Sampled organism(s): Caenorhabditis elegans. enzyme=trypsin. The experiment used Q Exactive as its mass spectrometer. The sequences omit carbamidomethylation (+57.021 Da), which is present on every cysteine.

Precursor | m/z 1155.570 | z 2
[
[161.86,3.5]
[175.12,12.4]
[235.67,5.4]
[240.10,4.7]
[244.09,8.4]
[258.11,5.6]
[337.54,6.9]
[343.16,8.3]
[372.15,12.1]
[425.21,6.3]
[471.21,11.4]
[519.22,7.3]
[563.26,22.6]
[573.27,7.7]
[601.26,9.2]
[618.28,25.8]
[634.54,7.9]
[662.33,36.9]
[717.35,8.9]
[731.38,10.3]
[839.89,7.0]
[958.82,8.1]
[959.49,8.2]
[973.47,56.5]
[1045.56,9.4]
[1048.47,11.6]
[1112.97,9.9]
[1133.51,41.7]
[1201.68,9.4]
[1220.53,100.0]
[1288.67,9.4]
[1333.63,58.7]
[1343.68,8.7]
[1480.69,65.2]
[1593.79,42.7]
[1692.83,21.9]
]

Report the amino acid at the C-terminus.
Arginine [R].

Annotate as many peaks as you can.
* 175.12 = y1
* 244.09 = NE internal
* 258.11 = EQ internal
* 343.16 = b3
* 372.15 = NEQ internal
* 471.21 = b4
* 519.22 = NEQF internal
* 563.26 = y4
* 601.26 = b5-17
* 618.28 = b5
* 662.33 = y5
* 717.35 = b6
* 959.49 = b8-18
* 973.47 = y8
* 1133.51 = y9
* 1220.53 = y10
* 1333.63 = y11
* 1480.69 = y12
* 1593.79 = y13
* 1692.83 = y14

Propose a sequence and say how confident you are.
VNEQFVLFLSCPVDVCIDR (confidence 99%)